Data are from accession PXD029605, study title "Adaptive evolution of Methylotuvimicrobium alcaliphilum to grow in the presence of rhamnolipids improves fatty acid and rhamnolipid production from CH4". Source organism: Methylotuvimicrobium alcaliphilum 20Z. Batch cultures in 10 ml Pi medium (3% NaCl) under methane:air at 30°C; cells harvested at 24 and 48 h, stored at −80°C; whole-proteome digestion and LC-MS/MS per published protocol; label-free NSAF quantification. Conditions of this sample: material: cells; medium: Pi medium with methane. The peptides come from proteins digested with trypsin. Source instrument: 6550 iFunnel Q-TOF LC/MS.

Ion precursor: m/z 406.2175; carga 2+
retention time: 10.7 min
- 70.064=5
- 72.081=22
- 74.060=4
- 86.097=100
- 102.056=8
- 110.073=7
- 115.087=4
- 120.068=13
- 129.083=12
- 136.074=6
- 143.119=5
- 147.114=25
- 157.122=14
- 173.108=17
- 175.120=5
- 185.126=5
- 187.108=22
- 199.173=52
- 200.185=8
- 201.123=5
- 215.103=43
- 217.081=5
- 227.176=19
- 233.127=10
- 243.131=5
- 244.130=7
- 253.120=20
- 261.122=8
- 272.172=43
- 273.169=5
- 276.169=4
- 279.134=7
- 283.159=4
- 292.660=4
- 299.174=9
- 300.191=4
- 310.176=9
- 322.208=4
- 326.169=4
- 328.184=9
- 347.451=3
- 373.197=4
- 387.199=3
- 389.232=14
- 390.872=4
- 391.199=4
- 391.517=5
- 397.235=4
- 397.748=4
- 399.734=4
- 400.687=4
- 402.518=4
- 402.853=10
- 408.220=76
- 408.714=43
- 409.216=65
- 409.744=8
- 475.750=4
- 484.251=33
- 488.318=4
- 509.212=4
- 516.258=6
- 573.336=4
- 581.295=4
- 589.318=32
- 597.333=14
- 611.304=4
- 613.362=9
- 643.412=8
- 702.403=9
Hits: {"DVIPDPR": 0.99}
Monoisotopic mass: 810.4236 Da | Share of listed intensity explained: 34% | Bond coverage: 5 of 6 | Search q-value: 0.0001 | Protein: Small ribosomal subunit protein uS7 (rpsG, G4STM2) | Species: Methylotuvimicrobium alcaliphilum | Residues the ladder does not order: D1-V2
Peaks accounted for: 70.06 = Imm-P, 72.08 = Imm-V, 86.10 = Imm-L/I, 175.12 = y1, 187.11 = a2, 215.10 = b2, 272.17 = y2, 299.17 = y5(2+), 300.19 = a3, 310.18 = b3-18, 326.17 = int IPD, 328.18 = b3, 387.20 = y3, 484.25 = y4, 597.33 = y5